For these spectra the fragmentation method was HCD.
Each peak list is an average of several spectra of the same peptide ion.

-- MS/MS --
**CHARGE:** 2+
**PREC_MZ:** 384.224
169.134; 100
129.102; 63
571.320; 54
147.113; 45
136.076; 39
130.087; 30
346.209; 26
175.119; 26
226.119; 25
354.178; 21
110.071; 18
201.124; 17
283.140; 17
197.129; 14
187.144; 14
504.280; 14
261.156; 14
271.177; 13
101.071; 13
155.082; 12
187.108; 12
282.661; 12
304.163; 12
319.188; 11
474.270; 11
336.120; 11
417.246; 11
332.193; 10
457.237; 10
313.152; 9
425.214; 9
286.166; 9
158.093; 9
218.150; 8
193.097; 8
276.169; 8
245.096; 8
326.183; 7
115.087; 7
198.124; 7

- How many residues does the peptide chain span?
  8 amino acid residues.

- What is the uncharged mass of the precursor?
  The value is 766.433 Da, the product of (m/z − 1.00728) and 2.

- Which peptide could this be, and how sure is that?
  PVPQGAAK
Confidence in the match: 99%

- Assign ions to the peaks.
  101.071: Imm-Q; 129.102: y1-H2O; 130.087: y1-NH3; 147.113: y1; 169.134: a2; 197.129: b2; 198.124: int. PQ-CO; 201.124: y2-NH3; 218.150: y2; 226.119: int. PQ; 271.177: y3-H2O; 276.169: b3-H2O; 283.140: int. PQG; 286.166: y6^2; 346.209: y4; 354.178: int. PQGA; 425.214: int. PQGAA; 457.237: y5-NH3; 474.270: y5; 571.320: y6